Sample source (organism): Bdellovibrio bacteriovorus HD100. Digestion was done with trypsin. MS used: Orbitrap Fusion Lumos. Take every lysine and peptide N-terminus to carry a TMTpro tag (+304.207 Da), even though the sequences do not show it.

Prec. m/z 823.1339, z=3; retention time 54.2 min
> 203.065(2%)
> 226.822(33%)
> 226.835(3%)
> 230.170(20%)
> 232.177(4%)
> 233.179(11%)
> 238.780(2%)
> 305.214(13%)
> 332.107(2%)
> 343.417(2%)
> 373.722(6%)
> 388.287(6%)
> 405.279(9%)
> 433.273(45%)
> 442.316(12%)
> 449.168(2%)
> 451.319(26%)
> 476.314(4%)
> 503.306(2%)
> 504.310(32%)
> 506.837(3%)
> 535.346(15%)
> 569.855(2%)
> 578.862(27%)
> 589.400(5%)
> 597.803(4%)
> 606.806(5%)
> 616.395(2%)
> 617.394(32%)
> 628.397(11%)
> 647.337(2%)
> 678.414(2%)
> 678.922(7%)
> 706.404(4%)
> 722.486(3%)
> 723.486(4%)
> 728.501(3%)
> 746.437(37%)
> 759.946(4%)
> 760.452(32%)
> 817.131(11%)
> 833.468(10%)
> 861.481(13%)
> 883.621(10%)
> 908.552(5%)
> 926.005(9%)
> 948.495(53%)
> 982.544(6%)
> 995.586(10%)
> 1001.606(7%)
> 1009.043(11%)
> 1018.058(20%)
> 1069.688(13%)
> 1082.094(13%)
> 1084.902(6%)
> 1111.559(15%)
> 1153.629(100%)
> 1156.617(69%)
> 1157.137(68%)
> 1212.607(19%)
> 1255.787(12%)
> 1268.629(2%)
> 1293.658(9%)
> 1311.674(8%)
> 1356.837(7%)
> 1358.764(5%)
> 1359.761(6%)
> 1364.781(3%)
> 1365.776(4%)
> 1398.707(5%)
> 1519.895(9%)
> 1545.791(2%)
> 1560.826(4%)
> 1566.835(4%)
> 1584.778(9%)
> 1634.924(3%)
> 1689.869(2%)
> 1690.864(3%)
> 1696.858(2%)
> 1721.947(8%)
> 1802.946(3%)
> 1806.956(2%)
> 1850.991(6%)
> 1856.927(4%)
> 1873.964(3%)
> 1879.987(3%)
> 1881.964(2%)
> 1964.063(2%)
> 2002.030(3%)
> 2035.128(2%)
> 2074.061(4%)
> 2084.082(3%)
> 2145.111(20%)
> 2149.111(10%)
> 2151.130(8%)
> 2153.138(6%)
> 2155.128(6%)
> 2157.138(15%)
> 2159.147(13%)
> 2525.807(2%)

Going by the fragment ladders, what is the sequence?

The precursor ion at m/z 823.1339 carries charge 3+, so its neutral mass is 2466.380 Da.

y ladder from the C-terminus, baseline water + proton = 19.018:
y1 451.319: +432.301 = K(+304.21)
y2 883.621: +432.302 = K(+304.21)
y(n) 1069.688: +186.067 = tentatively W, or A + D, or E + G, order unknown
y(n) 1255.787: +186.099 = tentatively W, or S + V, order unknown
y(n) 1356.837: +101.050 = T
y(n) 1519.895: +163.058 = Y
y(n) 1634.924: +115.029 = D
y(n) 1721.947: +87.023 = S
y(n) 1850.991: +129.044 = E
y(n) 2035.128: +184.137 = tentatively A + L/I, order unknown
Between the last y ion and the whole peptide (MH+): 432.26 = Q with the terminal +304.21

Starting from a proton (1.007), the b series reads from the N-terminus:
b1 433.273: +432.266 = Q with the terminal +304.21
b2 504.310: +71.037 = A
b3 617.394: +113.084 = L/I
b4 746.437: +129.043 = E
b5 833.468: +87.031 = S
b6 948.495: +115.027 = D
b7 1111.559: +163.064 = Y
b8 1212.607: +101.048 = T
b9 1311.674: +99.067 = V
b10 1398.707: +87.033 = S
b(n) 1584.778: +186.071 = tentatively W, or A + D, or E + G, order unknown
Final b -> MH+ less water: 864.60 = perhaps K(+304.21) + K(+304.21)

These singly charged ions give only part of the sequence: QALESDYTVS[gap 186.071]KK. L = Leu or Ile.

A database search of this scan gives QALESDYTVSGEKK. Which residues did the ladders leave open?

- GE: calculated 186.064, observed 186.071
Peptide mass: 2466.379 Da (calculated).

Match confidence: 0.99
Labelled peaks: internal SD 203.065; whole tag 305.214; internal ESD 332.107; a1 405.279; b1 433.273; y2++ 442.316; y1 451.319; a2 476.314; b2 504.310; y3++ 506.837; y4++ 535.346; y5-H2O++ 569.855; y5++ 578.862; a3 589.400; b3 617.394; y6++ 628.397; y7++ 678.922; internal SGEK 706.404; b4 746.437; y8++ 760.452; parent-H2O+++ 817.131; b5 833.468; y10++ 861.481; y2 883.621; y11++ 926.005; b6 948.495; y12++ 982.544; b13++ 1009.043; y13++ 1018.058; y4 1069.688; b7 1111.559; b8 1212.607; y6 1255.787; b9-H2O 1293.658; b9 1311.674; y7 1356.837; b10 1398.707; y8 1519.895; b12 1584.778; y9 1634.924; y10 1721.947; y11 1850.991; y13 2035.128